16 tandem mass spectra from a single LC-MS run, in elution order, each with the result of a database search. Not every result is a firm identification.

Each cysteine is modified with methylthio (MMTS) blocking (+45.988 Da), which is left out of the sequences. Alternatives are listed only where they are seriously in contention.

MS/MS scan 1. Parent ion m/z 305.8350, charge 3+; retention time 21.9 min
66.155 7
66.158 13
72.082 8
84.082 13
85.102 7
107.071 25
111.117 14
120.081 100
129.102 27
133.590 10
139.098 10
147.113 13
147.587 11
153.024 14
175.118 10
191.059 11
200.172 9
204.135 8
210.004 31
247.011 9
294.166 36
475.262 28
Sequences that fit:
1. RHFSNVR [less likely]
Measured neutral mass: 914.483 Da
Interpreted peaks:
120.081  imm F
294.166  b2
475.262  y4
147.587  b2++
175.118  y1
72.082  imm V

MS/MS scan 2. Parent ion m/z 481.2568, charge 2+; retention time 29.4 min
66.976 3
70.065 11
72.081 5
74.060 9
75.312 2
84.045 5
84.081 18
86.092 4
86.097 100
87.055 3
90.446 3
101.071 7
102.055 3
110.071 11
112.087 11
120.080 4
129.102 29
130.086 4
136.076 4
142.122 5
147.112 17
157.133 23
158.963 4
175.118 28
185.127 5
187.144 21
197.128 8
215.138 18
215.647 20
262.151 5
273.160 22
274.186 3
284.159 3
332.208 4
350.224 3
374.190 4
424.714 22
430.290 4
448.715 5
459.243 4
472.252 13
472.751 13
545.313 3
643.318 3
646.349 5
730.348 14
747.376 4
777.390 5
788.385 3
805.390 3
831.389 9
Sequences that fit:
1. LTSDDVRR [more likely than not]
Measured neutral mass: 960.499 Da
Interpreted peaks:
86.097  imm L/I
175.118  y1
424.714  y7++
273.160  y4++
187.144  a2
215.138  b2
730.348  y6-NH3
472.751  precursor-H2O++ M+1
472.252  precursor-H2O++
112.087  imm R-NH3
74.060  imm T
831.389  y7-NH3
197.128  b2-H2O
72.081  imm V
430.290  y3
747.376  y6
374.190  y6++
545.313  y4
284.159  b3-H2O
643.318  y5-NH3

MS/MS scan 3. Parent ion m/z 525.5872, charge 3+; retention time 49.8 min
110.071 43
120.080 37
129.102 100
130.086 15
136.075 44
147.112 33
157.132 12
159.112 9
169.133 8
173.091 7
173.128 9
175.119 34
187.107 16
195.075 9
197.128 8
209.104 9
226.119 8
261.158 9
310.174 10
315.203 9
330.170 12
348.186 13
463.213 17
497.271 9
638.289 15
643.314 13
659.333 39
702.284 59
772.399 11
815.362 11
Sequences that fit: none found
Measured neutral mass: 1573.740 Da

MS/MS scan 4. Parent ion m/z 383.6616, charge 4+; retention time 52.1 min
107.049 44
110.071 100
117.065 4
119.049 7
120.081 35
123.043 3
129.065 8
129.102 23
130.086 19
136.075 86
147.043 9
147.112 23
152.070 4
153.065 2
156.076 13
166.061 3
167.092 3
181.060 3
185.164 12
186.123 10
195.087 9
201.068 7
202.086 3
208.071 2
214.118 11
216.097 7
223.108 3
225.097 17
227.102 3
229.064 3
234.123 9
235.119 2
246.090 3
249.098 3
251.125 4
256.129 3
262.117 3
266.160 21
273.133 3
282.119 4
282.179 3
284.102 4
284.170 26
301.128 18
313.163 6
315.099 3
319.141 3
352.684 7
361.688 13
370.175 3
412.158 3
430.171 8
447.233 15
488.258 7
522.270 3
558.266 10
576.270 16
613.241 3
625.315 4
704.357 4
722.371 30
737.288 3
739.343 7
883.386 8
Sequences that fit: unknown
Measured neutral mass: 1530.617 Da

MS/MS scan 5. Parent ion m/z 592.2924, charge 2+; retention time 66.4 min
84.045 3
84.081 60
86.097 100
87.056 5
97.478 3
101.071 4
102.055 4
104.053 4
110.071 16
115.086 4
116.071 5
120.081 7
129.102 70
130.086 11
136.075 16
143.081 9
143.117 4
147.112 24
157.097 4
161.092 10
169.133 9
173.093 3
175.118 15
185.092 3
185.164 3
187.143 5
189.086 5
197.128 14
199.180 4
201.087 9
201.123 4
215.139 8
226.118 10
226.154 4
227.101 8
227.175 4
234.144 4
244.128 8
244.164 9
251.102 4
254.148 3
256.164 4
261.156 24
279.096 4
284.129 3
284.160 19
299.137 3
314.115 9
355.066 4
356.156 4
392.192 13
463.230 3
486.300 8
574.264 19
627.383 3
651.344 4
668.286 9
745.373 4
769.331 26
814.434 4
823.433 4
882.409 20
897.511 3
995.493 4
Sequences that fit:
1. STILTDENYK [more likely than not]
Measured neutral mass: 1182.570 Da
Interpreted peaks:
86.097  imm L/I
129.102  y1-H2O
84.081  imm K-NH3
769.331  y6
147.112  y1
882.409  y7
284.160  b3-H2O
136.075  imm Y
130.086  y1-NH3
161.092  a2
668.286  y5
189.086  b2
87.056  imm N
995.493  y8
102.055  imm E
84.045  imm E-H2O

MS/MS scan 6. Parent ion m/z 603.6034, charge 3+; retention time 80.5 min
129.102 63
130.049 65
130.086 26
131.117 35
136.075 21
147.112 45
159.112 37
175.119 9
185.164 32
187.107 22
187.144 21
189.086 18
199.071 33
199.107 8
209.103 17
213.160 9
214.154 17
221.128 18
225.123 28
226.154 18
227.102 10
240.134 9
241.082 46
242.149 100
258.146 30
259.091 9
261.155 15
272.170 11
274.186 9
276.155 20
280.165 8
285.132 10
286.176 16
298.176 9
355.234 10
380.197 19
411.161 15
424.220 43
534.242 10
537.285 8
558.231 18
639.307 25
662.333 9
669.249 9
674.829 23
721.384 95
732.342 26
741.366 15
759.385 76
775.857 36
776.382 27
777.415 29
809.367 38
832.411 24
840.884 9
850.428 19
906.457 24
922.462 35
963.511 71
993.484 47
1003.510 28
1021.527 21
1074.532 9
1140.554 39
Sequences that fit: unassigned
Measured neutral mass: 1807.788 Da

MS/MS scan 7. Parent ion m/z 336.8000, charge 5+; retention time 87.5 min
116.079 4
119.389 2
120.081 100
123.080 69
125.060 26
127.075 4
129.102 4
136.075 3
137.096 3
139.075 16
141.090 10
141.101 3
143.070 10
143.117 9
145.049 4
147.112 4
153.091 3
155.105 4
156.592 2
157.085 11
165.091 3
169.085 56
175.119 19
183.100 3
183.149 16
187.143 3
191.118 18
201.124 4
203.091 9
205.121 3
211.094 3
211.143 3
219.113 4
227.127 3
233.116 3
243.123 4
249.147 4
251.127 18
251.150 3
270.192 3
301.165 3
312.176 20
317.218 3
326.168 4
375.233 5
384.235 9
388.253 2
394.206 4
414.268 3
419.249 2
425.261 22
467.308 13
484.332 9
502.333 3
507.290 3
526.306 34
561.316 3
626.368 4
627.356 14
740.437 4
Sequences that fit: unidentified
Measured neutral mass: 1678.964 Da

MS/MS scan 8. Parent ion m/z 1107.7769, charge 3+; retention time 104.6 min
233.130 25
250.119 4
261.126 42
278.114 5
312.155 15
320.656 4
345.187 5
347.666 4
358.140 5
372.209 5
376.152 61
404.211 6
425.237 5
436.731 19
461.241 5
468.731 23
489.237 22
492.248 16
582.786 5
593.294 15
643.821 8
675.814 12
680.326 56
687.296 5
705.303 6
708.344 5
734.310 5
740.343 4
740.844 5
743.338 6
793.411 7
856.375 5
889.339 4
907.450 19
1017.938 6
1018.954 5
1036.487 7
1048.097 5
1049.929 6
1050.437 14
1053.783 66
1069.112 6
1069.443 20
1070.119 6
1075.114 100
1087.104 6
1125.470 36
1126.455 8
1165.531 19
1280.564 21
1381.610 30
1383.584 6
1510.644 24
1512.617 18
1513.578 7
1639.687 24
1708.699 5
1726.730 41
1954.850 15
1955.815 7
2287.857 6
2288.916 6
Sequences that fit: not identified
Measured neutral mass: 3320.309 Da

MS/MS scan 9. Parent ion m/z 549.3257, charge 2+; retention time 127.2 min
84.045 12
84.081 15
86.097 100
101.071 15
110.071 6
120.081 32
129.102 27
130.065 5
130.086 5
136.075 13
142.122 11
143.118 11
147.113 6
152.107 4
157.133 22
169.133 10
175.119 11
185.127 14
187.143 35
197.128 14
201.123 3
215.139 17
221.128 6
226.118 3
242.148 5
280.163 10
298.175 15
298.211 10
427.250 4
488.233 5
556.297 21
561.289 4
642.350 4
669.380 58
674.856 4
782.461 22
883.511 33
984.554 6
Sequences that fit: no peptide assigned
Measured neutral mass: 1096.637 Da

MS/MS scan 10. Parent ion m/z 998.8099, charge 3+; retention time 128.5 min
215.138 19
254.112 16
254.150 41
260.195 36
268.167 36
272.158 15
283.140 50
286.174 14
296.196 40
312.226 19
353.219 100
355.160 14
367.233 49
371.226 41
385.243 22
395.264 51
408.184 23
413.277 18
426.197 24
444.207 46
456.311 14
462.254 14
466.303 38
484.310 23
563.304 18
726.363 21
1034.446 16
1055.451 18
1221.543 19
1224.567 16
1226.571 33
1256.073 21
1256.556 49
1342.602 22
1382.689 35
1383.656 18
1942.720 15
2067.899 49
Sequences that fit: unidentified
Measured neutral mass: 2993.408 Da

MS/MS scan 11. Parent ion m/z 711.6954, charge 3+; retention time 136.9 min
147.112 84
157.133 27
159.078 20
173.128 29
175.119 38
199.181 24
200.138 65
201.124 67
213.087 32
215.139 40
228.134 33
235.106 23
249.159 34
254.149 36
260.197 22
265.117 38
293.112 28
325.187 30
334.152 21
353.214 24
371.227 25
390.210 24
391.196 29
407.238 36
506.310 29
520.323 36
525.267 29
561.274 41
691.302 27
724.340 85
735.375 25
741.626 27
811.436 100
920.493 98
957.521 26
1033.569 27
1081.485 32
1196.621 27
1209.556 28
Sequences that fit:
1. HGIVLFSGLGADELYGGYHK [highly likely]
PTMs: none
Molecular formula: C99H145N25O28
Bonds covered: 8 of 19
Measured neutral mass: 2132.064 Da
Order not shown by the fragments: H1-V4, F6-G8, G10-A11, D12-L14, G16-H19
Interpreted peaks:
811.436  b8
724.340  y6
147.112  y1
561.274  y5
407.238  b4
520.323  b5
228.134  internal GLG
1081.485  y9
325.187  b6-H2O++
391.196  internal LYGG
1209.556  y11

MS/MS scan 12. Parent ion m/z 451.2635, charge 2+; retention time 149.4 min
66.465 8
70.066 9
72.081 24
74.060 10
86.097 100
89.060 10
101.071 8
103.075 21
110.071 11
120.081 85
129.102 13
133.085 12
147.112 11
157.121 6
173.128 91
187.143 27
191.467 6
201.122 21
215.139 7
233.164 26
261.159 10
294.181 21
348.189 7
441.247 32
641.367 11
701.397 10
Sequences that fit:
1. TVFLFFK [more likely than not]
Measured neutral mass: 900.512 Da
Interpreted peaks:
86.097  imm L/I
173.128  a2
120.081  imm F
441.247  y3
233.164  internal FL-CO
72.081  imm V
201.122  b2
294.181  y2
129.102  y1-H2O
147.112  y1
261.159  internal FL
701.397  y5
74.060  a1
348.189  b3

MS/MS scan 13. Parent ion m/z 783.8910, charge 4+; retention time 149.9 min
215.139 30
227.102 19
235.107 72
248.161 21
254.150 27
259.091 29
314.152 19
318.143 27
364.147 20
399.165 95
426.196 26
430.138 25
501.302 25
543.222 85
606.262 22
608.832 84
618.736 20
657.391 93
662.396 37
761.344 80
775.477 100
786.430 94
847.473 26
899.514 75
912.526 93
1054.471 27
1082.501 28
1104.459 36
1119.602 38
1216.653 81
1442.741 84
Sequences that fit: no reliable match
Measured neutral mass: 3131.535 Da

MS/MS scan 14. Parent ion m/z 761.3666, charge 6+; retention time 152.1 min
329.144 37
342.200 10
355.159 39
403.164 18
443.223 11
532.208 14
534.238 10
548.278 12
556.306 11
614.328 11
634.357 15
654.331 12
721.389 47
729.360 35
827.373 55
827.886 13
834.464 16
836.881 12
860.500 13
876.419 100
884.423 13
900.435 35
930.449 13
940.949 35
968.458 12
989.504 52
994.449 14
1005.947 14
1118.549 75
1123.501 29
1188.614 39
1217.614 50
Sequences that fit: unidentified
Measured neutral mass: 4562.156 Da

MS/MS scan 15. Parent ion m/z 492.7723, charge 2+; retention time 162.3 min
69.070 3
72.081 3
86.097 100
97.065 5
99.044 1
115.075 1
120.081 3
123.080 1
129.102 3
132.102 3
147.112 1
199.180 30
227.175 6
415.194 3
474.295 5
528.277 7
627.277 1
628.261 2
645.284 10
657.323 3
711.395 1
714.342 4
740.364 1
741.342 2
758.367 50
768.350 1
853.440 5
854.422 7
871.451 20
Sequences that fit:
1. LLVYSFDK [less likely]
Measured neutral mass: 983.530 Da
Interpreted peaks:
86.097  imm L/I
758.367  y6
199.180  a2
871.451  y7
854.422  y7-NH3
227.175  b2
853.440  y7-H2O
120.081  imm F
72.081  imm V
129.102  y1-H2O
741.342  y6-NH3
147.112  y1
740.364  y6-H2O

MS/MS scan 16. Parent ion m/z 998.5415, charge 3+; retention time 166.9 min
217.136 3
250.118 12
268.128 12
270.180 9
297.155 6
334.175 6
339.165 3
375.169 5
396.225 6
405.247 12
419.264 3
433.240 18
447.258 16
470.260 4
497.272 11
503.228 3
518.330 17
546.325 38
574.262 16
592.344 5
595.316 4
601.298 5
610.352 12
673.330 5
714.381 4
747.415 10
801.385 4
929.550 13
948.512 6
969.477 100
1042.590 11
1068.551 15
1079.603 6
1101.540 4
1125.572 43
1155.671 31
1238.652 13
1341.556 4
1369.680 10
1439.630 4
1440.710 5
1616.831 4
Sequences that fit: no reliable match
Measured neutral mass: 2992.603 Da

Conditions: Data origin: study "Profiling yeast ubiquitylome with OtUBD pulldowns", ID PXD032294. Sample from Saccharomyces cerevisiae. Recorded for this sample: material: whole cell lysate, affinity pulldown eluate; medium: YPD; time: mid-exponential phase. The digesting enzyme was trypsin. What were the spectra measured on? Q Exactive.